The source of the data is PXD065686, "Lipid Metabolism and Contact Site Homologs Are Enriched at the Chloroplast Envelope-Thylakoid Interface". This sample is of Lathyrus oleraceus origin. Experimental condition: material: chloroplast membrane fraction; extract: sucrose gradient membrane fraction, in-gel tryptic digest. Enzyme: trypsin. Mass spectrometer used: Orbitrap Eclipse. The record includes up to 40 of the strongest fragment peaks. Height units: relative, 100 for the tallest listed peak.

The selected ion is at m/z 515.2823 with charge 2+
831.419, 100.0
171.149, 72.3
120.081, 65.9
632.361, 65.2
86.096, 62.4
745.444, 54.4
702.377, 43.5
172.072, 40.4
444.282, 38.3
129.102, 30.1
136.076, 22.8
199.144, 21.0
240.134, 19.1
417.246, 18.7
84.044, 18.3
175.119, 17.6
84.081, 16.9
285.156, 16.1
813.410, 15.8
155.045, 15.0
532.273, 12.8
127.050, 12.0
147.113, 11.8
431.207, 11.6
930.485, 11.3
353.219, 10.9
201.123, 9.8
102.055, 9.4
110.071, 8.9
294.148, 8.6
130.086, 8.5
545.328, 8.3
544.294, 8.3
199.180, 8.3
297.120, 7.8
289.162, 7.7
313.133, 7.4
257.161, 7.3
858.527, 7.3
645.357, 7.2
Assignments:
175.119 → y1
417.246 → y3
532.273 → y4
645.357 → y5
702.377 → y6
831.419 → y7
930.485 → y8
199.144 → b2
813.410 → y7-H2O
171.149 → a2
84.044 → immonium E-H2O
86.096 → immonium L/I
102.055 → immonium E
Proposed sequence: VVEGLDLER
ID confidence: 0.99
Modifications: none
Theoretical neutral mass: 1028.5502 Da
Bonds covered: 7 of 8
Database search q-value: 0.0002
Taxon: Pisum sativum
Observed mass: 1028.550 Da
Order not fixed by the main ion series: L7-E8